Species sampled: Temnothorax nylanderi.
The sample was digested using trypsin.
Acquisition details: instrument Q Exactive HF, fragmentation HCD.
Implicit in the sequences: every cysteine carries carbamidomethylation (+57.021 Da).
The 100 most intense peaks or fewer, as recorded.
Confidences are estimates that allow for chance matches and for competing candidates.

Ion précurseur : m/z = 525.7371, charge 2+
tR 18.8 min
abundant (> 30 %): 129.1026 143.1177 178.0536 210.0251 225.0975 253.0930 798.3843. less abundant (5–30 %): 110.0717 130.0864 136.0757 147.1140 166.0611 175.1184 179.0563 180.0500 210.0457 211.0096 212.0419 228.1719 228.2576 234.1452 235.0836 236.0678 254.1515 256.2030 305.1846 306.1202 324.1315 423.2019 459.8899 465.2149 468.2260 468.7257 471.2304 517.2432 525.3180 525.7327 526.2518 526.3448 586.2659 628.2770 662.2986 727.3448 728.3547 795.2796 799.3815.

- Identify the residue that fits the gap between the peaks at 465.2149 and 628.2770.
  gap=163.0621; residue=tyrosine (Y); residue mass=163.0633

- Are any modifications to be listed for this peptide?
  No reportable modification.

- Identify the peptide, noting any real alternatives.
  DHAVYCASK
Posterior probability: 0.99

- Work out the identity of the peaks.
  y1 = 147.1140 | y2 = 234.1452 | y3 = 305.1846 | y4 = 465.2149 | y5 = 628.2770 | y6 = 727.3448 | y7 = 798.3843 | y8++ = 468.2260 | b2 = 253.0930 | b3 = 324.1315 | b4 = 423.2019 | b5 = 586.2659 | y1-H2O = 129.1026 | y1-NH3 = 130.0864 | b2-H2O = 235.0836 | b3-H2O = 306.1202 | a2 = 225.0975 | imm H = 110.0717 | imm Y = 136.0757 | y8++ isotope = 468.7257 | y6 isotope = 728.3547 | y7 isotope = 799.3815

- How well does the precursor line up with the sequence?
  The expected m/z is 525.7373, making the error -0.4 ppm.

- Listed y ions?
  y1, y2, y3, y4, y5, y6, y7 and y8.

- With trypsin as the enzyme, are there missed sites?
  The peptide contains none.